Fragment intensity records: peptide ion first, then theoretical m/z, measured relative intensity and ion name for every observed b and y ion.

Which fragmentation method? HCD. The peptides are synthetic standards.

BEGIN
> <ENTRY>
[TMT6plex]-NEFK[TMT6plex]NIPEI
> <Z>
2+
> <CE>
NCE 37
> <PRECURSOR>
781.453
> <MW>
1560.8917
M/Z | Intensity | assignment
---: | ---: | ---:
261.145 | 200 | y2+
344.213 | 800 | b1+
358.197 | 2000 | y3+
473.256 | 1300 | b2+
489.295 | 1200 | b4++
546.316 | 10000 | b5++
602.858 | 5898 | b6++
620.324 | 600 | b3+
651.385 | 300 | b7++
715.906 | 1500 | b8++
942.582 | 200 | y6+
977.582 | 300 | b4+
1089.651 | 200 | y7+
1091.625 | 1300 | b5+
1204.709 | 400 | b6+
END

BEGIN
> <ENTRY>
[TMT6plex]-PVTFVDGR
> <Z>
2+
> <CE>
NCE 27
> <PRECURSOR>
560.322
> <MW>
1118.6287
M/Z | Intensity | assignment
---: | ---: | ---:
175.119 | 300 | y1+
232.140 | 10000 | y2+
347.167 | 100 | y3+
426.291 | 600 | b2+
527.339 | 300 | b3+
593.304 | 100 | y5+
674.407 | 500 | b4+
694.352 | 200 | y6+
773.476 | 400 | b5+
793.420 | 100 | y7+
888.503 | 3999 | b6+
945.524 | 200 | b7+
END

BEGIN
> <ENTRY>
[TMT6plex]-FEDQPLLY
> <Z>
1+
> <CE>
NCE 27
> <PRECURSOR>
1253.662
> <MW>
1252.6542
M/Z | Intensity | assignment
---: | ---: | ---:
295.165 | 100 | y2+
377.239 | 700 | b1+
505.302 | 600 | y4+
506.281 | 1200 | b2+
621.308 | 9600 | b3+
633.361 | 200 | y5+
749.367 | 10000 | b4+
846.419 | 1500 | b5+
959.504 | 6099 | b6+
1072.588 | 8901 | b7+
END

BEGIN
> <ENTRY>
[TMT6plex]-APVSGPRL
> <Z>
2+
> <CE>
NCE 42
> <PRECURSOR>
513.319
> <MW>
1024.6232
M/Z | Intensity | assignment
---: | ---: | ---:
132.102 | 400 | y1+
288.203 | 100 | y2+
301.207 | 10000 | b1+
363.219 | 100 | y7++
385.256 | 500 | y3+
398.260 | 1000 | b2+
442.277 | 700 | y4+
447.772 | 1100 | b7++
497.328 | 2200 | b3+
529.309 | 800 | y5+
584.361 | 1700 | b4+
628.378 | 300 | y6+
641.382 | 2400 | b5+
725.430 | 3000 | y7+
END

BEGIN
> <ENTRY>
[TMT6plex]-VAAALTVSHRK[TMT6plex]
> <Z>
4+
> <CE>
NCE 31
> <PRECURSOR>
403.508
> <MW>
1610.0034
M/Z | Intensity | assignment
---: | ---: | ---:
329.239 | 800 | b1+
335.222 | 400 | y3++
357.228 | 200 | y7+++
376.276 | 1200 | y1+
378.738 | 2300 | y4++
400.276 | 2300 | b2+
471.313 | 4299 | b3+
478.796 | 10000 | y6++
535.338 | 2900 | y7++
542.350 | 5298 | b4+
570.856 | 800 | y8++
655.434 | 600 | b5+
756.482 | 200 | b6+
END

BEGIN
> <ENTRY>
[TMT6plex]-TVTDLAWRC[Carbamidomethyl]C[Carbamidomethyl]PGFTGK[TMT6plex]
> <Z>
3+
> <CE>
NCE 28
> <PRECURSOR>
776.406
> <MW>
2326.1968
M/Z | Intensity | assignment
---: | ---: | ---:
331.218 | 1200 | b1+
376.276 | 900 | y1+
418.247 | 1100 | y6++
430.286 | 1000 | b2+
433.297 | 700 | y2+
498.263 | 400 | y7++
531.334 | 300 | b3+
534.345 | 500 | y3+
578.278 | 100 | y8++
586.835 | 1100 | b8++
646.361 | 5898 | b4+
656.329 | 500 | y9++
666.850 | 500 | b9++
681.413 | 400 | y4+
738.435 | 500 | y5+
746.866 | 1000 | b10++
749.368 | 700 | y10++
759.445 | 600 | b5+
784.887 | 500 | y11++
823.903 | 400 | b12++
830.482 | 1400 | b6+
835.488 | 2000 | y6+
841.429 | 10000 | y12++
897.437 | 400 | b13++
898.942 | 700 | y13++
949.466 | 800 | y14++
995.518 | 400 | y7+
999.000 | 1100 | y15++
1016.561 | 300 | b7+
END

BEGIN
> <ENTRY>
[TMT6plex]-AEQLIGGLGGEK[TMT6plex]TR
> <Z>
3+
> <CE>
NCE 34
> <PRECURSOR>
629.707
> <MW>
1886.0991
M/Z | Intensity | assignment
---: | ---: | ---:
175.119 | 3999 | y1+
301.207 | 2000 | b1+
317.216 | 3999 | y3++
430.250 | 3999 | b2+
523.811 | 2000 | y8++
552.322 | 3999 | y9++
558.308 | 7998 | b3+
608.864 | 3999 | y10++
665.406 | 2000 | y11++
671.393 | 10000 | b4+
729.435 | 3999 | y12++
784.477 | 3999 | b5+
793.957 | 3999 | y13++
857.001 | 3999 | b13++
876.510 | 2000 | y6+
898.520 | 3999 | b7+
1103.637 | 3999 | y9+
END